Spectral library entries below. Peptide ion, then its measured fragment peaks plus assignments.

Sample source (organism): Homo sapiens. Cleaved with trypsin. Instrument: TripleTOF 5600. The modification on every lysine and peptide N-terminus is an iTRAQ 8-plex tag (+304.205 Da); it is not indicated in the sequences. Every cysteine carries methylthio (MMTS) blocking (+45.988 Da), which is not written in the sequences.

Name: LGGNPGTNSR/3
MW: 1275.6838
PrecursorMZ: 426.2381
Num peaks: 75
127.052 21
139.089 18
141.096 59
143.103 49
145.103 38
147.110 36
155.080 20
158.086 100
159.098 31
160.089 72
161.114 28
162.098 59
165.115 23
166.103 56
171.113 15
175.119 34 y1
176.116 18
199.108 18
201.181 49
202.119 15
203.187 33
219.194 33
223.161 13
232.144 13
239.112 15
240.107 13
245.129 13 y2-17
303.204 13
304.229 23
305.212 68 cleaved tag
305.213 83
316.164 31 y6^2+
322.229 21
376.246 16
388.241 15
390.297 23 a1
392.220 13
418.294 92 b1
433.281 13
436.249 53
451.316 59
470.252 18
475.310 26 b2
477.237 33 y4
489.277 18
491.271 18
504.299 16
516.254 13 y5-18
519.284 23
519.351 16
532.327 41
534.262 67 y5
548.295 17
548.350 16
566.343 33
586.339 18
613.302 21 y6-18
619.333 13
624.345 10
631.325 67 y6
646.372 44 b4
660.339 21
670.316 11
690.351 8
709.448 5
723.318 8
739.412 13
740.401 15
757.380 10
758.405 10
758.459 5
842.394 5
844.413 5
852.346 5
973.463 3
Match confidence: 0.90

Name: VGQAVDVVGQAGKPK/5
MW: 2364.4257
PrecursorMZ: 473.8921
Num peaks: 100
102.056 12
110.074 24
129.101 12
130.067 12
136.079 19
139.089 15
141.101 31
143.108 68
145.106 50
147.109 27
149.119 15
153.611 3
157.104 13
158.087 32
159.102 22
161.113 8
162.096 11
163.109 15
165.118 7
169.060 15
170.102 9
175.120 24
186.088 24
187.111 42
198.076 9
201.109 14
201.185 100
203.184 27
204.190 8
205.195 17
212.102 8
215.105 21
219.193 65
220.200 2
221.198 15
233.135 9
243.117 6
243.147 6
266.125 11
274.690 13 y2^2+
284.180 10
286.144 17
304.229 7
305.209 48
305.213 60 cleaved tag
314.170 12 int VDV
369.260 7
388.247 10
388.289 8
404.280 69 b1
418.293 12
420.239 15
433.258 15
434.252 27
440.278 13
451.320 96 y1
452.311 27
461.302 24 b2
468.275 15
490.328 7
496.280 11
507.268 6
510.292 12
514.370 10
517.315 14
519.344 9 y4^2+
523.355 6
530.356 6
546.329 6
547.336 13
547.375 6
548.365 58 y2
549.273 12
554.869 7 y5^2+
561.360 12 a3
581.359 11
589.361 47 b3
614.378 9
624.357 7
632.399 8 a4
643.403 9
648.328 6
660.391 33 b4
729.438 7
745.452 7
759.454 5 b5
786.395 9
795.424 8
803.520 5
804.532 7
845.510 4
874.497 26 b6
876.471 4
876.532 4
892.451 2
894.467 4
945.579 2
968.560 2
973.573 5 b7
1587.873 1
Match confidence: 0.99

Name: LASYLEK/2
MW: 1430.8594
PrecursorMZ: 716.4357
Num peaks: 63
141.098 11
143.105 9
145.109 8
147.110 8
159.105 8
175.120 9
201.181 21
203.186 13
205.190 12
219.197 12
220.196 5
221.201 6
304.228 12
305.214 15
344.167 5
358.195 3
390.300 6 a1
418.302 38 b1
419.265 5
420.242 6 y4-17^2+
451.308 18 y1
489.327 9 b2
547.325 5
558.362 11 b3-18
576.360 11 b3
580.351 6 y2
693.437 12 y3
721.381 3
721.433 5
739.427 6 b4
747.373 3
750.393 3
796.464 3
802.408 3
824.464 3
852.511 8 b5
909.509 3
923.586 3
943.511 5
943.573 5
944.543 3
981.562 8 b6
999.570 5
1014.600 5
1015.564 8
1110.509 3
1127.451 5
1127.518 5
1127.633 11
1127.691 11
1128.481 3
1128.747 3
1213.680 6
1267.584 3
1268.762 3
1283.808 3
1285.591 5
1285.776 3
1287.657 3
1287.801 3
1431.871 100
1464.690 2
1483.774 2
Match confidence: 0.95